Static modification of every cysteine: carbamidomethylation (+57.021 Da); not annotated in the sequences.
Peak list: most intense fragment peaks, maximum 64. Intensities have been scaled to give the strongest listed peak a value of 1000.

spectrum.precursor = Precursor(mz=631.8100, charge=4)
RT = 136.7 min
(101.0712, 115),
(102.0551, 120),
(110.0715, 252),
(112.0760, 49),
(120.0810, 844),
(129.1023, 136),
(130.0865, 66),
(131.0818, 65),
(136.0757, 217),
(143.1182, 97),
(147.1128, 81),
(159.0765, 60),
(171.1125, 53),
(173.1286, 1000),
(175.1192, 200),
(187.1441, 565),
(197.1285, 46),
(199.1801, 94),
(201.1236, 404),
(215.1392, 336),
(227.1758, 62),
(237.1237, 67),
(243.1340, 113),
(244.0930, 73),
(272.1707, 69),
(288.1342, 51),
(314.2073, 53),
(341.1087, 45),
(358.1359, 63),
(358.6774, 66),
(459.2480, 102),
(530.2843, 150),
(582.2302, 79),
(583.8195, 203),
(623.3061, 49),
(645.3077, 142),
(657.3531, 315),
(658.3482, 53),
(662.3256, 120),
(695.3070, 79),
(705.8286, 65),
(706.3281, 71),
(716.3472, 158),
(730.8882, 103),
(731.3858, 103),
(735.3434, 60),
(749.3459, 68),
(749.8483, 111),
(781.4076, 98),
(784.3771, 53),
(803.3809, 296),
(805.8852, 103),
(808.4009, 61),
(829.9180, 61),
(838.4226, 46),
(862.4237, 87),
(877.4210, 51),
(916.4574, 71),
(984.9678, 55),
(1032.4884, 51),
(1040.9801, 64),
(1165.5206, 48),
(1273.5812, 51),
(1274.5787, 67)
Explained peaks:
mz,ion
175.1192,y1
459.2480,y3
530.2843,y4
645.3077,y5
716.3472,y6
358.6774,y6++
803.3809,y7
916.4574,y8
1273.5812,y12
705.8286,y13++
749.3459,y14++
805.8852,y15++
862.4237,y16++
1040.9801,y19++
201.1236,b2
314.2073,b3
1032.4884,y19-NH3++
173.1286,a2
131.0818,SA-CO internal
159.0765,SA internal
199.1801,LL-CO internal
215.1392,LE-CO internal
227.1758,LL internal
243.1340,LE internal
244.0930,EN internal
358.1359,NDQ internal
101.0712,immonium Q
102.0551,immonium E
110.0715,immonium H
120.0810,immonium F
706.3281,y13++ isotope
749.8483,y14++ isotope
1274.5787,y12 isotope
Top candidate: SLLENDQLLSHGGQDLSADAFHR as its M+1 isotope (confidence 0.60); or SLLEN(deam)DQLLSHGGQDLSADAFHR (confidence 0.20); or SLLENDQ(deam)LLSHGGQDLSADAFHR (confidence 0.10)
Protein: Tuftelin-interacting protein 11 (TFIP11, Q9UBB9); Location: 457-479; Observed mass: 2523.211 Da (M+1 peak)

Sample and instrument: Material from Homo sapiens was analysed. The sample: material: formalin-fixed paraffin-embedded tumor tissue; clinical group: diffuse large B-cell lymphoma; mixed: patient tumor and super-SILAC cell line standard; extract: tryptic peptides, strong anion exchange fractionation. Cleaved with trypsin. The peptide ions were fragmented by HCD.